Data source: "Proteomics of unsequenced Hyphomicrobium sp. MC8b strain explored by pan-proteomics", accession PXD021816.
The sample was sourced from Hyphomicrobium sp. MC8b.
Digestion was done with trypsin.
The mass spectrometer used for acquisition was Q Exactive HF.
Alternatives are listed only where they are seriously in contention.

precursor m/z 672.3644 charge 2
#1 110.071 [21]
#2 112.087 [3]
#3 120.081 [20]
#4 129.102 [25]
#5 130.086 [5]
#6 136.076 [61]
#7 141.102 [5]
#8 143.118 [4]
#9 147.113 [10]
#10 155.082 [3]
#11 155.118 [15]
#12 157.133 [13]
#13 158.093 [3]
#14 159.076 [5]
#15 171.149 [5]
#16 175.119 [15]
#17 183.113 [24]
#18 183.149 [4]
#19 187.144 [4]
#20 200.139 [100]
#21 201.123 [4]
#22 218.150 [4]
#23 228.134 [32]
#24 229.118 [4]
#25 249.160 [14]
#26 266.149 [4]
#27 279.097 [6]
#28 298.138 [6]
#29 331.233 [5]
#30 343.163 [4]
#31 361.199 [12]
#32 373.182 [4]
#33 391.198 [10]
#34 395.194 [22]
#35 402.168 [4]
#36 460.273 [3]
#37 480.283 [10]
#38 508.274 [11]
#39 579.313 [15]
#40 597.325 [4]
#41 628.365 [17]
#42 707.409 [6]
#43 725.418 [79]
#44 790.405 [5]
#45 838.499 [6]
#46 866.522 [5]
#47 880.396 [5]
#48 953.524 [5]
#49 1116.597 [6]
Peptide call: NLYDLPPAELAK (high)
Precursor mass error: +0.7 ppm
Matched intensity: 68%
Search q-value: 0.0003
Identified fragments: y1 at 147.113 | y2 at 218.150 | y3 at 331.233 | y4 at 460.273 | y6 at 628.365 | y7 at 725.418 | y8 at 838.499 | y9 at 953.524 | y10 at 1116.597 | b2 at 228.134 | b3 at 391.198 | y1-H2O at 129.102 | y1-NH3 at 130.086 | y2-NH3 at 201.123 | y7-H2O at 707.409 | b3-H2O at 373.182 | a2 at 200.139 | internal-DL at 229.118 | internal-PPA at 266.149 | internal-YD at 279.097 | internal-PAE at 298.138 | internal-PPAE at 395.194 | internal-PPAEL at 508.274 | internal-PPAELA at 579.313 | imm(Y) at 136.076